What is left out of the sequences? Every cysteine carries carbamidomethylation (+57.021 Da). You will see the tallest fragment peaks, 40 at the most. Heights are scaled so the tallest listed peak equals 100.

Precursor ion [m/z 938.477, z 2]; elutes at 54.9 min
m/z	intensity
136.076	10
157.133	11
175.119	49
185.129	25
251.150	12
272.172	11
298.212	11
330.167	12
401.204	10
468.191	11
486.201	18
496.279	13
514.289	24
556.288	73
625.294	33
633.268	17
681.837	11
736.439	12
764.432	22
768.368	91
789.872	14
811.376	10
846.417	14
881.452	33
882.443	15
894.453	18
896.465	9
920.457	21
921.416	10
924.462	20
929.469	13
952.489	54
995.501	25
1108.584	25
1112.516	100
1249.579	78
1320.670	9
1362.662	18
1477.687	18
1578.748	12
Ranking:
* LALTDLHCALPDFAYR (prob. 0.99)
Molecular formula: C85H130N22O24S; Monoisotopic mass: 1874.9349 Da; Matched intensity: 87%; Bond coverage: 11 of 15; Organism: Frankia alni; Observed mass: 1874.939 Da; Residues whose order the peaks leave open: L1-A2, P11-D12, F13-Y15
Fragment matches: immonium Y 136.08; a2 157.13; y1 175.12; b2 185.13; internal LH 251.15; b3 298.21; internal LTD 330.17; internal ALTD 401.20; b5-H2O 496.28; b5 514.29; y4 556.29; y10^2 625.29; y11^2 681.84; a7 736.44; b7 764.43; y6 768.37; y13^2 789.87; y14^2 846.42; y7 881.45; a8 896.47; b8 924.46; parent-H2O^2 929.47; y8 952.49; b9 995.50; b10 1108.58; y9 1112.52; y10 1249.58; b12 1320.67; y11 1362.66; y12 1477.69; y13 1578.75

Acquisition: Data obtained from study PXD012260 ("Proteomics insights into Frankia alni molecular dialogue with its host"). Organism: Frankia alni ACN14a. Sample details: strain: ACN14a. Digest: trypsin. Analysis was carried out on Q Exactive.